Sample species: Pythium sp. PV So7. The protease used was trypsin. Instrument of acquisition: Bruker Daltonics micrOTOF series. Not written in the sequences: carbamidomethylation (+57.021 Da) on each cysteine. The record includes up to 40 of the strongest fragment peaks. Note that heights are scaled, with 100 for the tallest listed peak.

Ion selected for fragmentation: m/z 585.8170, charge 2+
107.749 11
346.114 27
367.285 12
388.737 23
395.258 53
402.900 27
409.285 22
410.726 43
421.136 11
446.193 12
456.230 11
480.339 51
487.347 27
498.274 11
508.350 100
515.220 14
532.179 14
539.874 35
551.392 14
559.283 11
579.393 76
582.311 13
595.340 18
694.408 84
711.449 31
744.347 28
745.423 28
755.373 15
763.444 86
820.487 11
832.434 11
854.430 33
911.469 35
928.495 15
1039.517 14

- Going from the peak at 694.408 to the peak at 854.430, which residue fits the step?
  Spacing 160.022 -> cysteine (C) with carbamidomethylation, residue mass 160.031.

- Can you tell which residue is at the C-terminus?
  Leucine or isoleucine, L/I.

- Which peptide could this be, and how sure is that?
  VPVVIADCGQL
Chance of being right: 98%

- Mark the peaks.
  395.258	b4
508.350	b5
579.393	b6
694.408	b7
854.430	b8
911.469	b9
1039.517	b10
551.392	a6
346.114	CGQ internal
595.340	PVVIAD internal

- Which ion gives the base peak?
  Ion: b5. m/z: 508.350. Corresponds to the first 5 residues (VPVVI), charge 1+.

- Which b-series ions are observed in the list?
  b4, b5, b6, b7, b8, b9 and b10.

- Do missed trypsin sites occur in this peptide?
  Count: 0.

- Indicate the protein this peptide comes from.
  Peptidyl-prolyl cis-trans isomerase (P43SY_004332, A0AAD5LTR3, Pythium insidiosum), residues 161 to 171.